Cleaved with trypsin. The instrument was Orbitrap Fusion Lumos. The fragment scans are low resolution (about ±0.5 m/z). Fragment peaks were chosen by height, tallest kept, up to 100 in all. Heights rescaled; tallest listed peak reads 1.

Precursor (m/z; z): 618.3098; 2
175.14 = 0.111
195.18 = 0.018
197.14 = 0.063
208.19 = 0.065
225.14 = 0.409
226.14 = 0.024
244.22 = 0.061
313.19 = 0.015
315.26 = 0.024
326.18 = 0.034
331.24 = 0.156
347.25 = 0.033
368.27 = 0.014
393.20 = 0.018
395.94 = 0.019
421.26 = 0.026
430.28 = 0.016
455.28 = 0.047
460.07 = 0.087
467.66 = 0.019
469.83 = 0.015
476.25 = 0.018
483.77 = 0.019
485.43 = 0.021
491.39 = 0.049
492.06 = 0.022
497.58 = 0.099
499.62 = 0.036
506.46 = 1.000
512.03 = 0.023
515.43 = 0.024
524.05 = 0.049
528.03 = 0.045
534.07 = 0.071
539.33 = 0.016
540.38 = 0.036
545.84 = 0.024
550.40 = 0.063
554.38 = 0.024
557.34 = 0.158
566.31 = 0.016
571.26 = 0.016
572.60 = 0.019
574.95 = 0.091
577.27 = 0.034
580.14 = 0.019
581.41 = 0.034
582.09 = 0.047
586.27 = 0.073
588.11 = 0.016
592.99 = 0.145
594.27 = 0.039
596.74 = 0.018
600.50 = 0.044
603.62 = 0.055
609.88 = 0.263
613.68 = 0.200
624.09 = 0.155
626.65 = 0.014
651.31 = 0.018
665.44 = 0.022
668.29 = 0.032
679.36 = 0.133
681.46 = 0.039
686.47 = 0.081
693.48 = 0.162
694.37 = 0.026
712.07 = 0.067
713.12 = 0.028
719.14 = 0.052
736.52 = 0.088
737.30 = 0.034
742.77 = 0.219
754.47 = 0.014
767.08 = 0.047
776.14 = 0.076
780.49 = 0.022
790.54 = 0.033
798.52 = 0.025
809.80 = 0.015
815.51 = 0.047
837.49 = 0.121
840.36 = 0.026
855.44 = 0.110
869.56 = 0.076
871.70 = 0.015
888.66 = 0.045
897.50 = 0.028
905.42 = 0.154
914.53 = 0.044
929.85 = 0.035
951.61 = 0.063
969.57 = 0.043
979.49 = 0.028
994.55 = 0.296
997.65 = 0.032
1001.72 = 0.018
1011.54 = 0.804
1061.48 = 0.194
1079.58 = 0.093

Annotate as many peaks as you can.
175.14,y1 +R
331.24,y2 +R
557.34,y4 +PE
686.47,y5 +E
815.51,y6 +E
914.53,y7 +V
1011.54,y8 +P
506.46,y8++
574.95,y9++ +H
225.14,b2 +SH
421.26,b4 +PV
550.40,b5 +E
679.36,b6 +E
905.42,b8 +PE
1061.48,b9 +R
540.38,y4-NH3
668.29,y5-H2O
897.50,y7-NH3
994.55,y8-NH3
197.14,a2

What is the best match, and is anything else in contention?
1) SHPVEEPERR, 99%

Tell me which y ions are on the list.
y1, y2, y4, y5, y6, y7, y8 and y9.

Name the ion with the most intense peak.
The peak at m/z 506.46 is assigned to y8++, which represents the last 8 residues (PVEEPERR), charge 2+.

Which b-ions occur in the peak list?
b2, b4, b5, b6, b8 and b9.

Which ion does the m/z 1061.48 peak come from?
That's b9 at m/z 1061.48, in other words the first 9 residues (SHPVEEPER), charge 1+.